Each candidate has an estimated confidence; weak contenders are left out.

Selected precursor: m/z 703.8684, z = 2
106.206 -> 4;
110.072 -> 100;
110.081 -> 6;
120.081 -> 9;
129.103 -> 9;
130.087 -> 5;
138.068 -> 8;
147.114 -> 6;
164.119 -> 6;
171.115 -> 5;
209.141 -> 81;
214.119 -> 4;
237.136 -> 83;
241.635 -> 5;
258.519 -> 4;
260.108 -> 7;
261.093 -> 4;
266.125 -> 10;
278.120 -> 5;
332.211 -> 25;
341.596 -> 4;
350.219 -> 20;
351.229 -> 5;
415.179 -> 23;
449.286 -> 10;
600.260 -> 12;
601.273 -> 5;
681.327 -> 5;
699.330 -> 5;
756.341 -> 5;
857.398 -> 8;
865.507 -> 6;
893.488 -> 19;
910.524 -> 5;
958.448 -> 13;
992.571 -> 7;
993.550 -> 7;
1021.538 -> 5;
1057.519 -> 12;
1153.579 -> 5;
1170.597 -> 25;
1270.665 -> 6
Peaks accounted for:
278.120	y2
415.179	y3
600.260	y5
699.330	y6
756.341	y7
857.398	y8
958.448	y9
1057.519	y10
1170.597	y11
237.136	b2
350.219	b3
449.286	b4
992.571	b10
260.108	y2-H2O
261.093	y2-NH3
1153.579	y11-NH3
332.211	b3-H2O
209.141	a2
214.119	internal GVG
266.125	internal QH
110.072	immonium H
Hits:
#1 HVIVTTGVGQHQM (secure)
Modifications: none | Backbone bonds with an ion: 9 of 12 | Residues the ladder does not order: H1-V2, G9-Q10, Q12-M13

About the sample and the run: Sample from Saccharomyces cerevisiae. The sample: material: mitochondria; genotype: fmp40 deletion; method: Orbitrap Exploris 480, DDA positive mode. The digesting enzyme was trypsin. Which fragmentation method? HCD.